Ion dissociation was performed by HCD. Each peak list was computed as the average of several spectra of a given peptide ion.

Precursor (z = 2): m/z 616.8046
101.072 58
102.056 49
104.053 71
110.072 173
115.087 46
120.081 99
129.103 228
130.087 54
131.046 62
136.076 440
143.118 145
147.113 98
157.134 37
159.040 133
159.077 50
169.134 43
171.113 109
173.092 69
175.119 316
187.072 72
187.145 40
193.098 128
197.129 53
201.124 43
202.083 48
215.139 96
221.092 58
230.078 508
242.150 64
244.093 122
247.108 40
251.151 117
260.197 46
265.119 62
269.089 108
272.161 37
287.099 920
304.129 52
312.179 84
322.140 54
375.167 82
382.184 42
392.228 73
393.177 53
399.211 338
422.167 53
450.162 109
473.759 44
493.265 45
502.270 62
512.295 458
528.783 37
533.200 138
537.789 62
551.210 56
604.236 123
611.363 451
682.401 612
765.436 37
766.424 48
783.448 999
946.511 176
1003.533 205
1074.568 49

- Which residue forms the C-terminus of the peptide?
  Arginine (R).

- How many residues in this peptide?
  11 residues in total.

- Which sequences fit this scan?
  [+43.0058]-DAGYTAVISHR
Confidence: 99%

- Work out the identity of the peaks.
  110.07 immonium H; 131.05 a1; 136.08 immonium Y; 143.12 int AV-CO; 159.04 b1; 171.11 int AV; 173.09 int TA; 175.12 y1; 193.10 int GY-CO; 201.12 int IS; 202.08 a2; 221.09 int GY; 230.08 b2; 247.11 int YT-H2O; 265.12 int YT; 269.09 b3-H2O; 272.16 int TAV; 287.10 b3; 304.13 int GYT-H2O; 312.18 y2; 322.14 int GYT; 382.18 y3-NH3; 392.23 y7²⁺; 393.18 int AGYT; 399.21 y3; 422.17 a4; 450.16 b4; 473.76 y8²⁺; 493.27 y9-H2O²⁺; 502.27 y9²⁺; 512.30 y4; 528.78 y10-H2O²⁺; 533.20 b5-H2O; 537.79 y10²⁺; 551.21 b5; 604.24 b6-H2O; 611.36 y5; 682.40 y6; 765.44 y7-H2O; 766.42 y7-NH3; 783.45 y7; 946.51 y8; 1003.53 y9; 1074.57 y10

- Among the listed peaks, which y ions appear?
  y1, y2, y3, y4, y5, y6, y7, y8, y9 and y10.

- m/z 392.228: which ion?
  The peak at m/z 392.228 is y7²⁺: the last 7 residues (TAVISHR), charge 2+.

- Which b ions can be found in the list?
  b1, b2, b3, b4 and b5.